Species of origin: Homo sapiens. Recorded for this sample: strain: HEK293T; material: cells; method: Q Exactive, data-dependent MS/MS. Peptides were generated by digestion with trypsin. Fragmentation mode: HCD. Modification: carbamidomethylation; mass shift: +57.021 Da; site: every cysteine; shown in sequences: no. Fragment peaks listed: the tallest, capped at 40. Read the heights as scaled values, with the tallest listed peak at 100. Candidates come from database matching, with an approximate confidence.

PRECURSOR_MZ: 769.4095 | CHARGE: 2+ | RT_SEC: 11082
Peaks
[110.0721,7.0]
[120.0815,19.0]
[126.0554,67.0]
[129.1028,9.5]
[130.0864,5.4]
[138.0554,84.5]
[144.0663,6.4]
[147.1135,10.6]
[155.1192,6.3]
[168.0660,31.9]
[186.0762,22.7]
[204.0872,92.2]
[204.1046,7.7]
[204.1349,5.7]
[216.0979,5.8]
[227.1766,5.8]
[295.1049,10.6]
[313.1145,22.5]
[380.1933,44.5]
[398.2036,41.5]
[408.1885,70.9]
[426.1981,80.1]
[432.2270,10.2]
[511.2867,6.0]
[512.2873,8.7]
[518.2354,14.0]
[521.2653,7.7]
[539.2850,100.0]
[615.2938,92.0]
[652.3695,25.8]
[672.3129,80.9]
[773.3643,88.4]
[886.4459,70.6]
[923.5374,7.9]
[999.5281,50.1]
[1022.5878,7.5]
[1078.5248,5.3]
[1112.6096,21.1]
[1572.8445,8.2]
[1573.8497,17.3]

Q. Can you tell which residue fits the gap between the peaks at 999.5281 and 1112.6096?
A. The distance between the peaks is 113.0815, which fits the residue mass of leucine or isoleucine (L/I), 113.0841.

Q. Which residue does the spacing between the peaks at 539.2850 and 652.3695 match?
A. With a residue mass of 113.0841, leucine or isoleucine (L/I) matches the gap of 113.0845.

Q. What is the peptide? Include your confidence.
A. [Gln->pyro-Glu]-QGGSILLITGPPGCGK
P(correct): 0.99

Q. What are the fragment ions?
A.
  539.2850 b6+
  615.2938 y6+
  773.3643 y8+
  672.3129 y7+
  426.1981 b5+
  408.1885 b5-H2O+
  886.4459 y9+
  999.5281 y10+
  398.2036 a5+
  652.3695 b7+
  313.1145 b4+
  1112.6096 y11+
  518.2354 y5+
  295.1049 b4-H2O+
  147.1135 y1+
  129.1028 y1-H2O+
  521.2653 b6-H2O+
  511.2867 a6+
  227.1766 internal IL
  204.1349 y2+
  130.0864 y1-NH3+

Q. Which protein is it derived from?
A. Cell cycle checkpoint protein RAD17 (RAD17, O75943), residues 128 to 143.

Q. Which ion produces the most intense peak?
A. m/z 539.2850: b6+, the first 6 residues (QGGSIL), charge 1+.

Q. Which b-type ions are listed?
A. b4, b5, b6 and b7.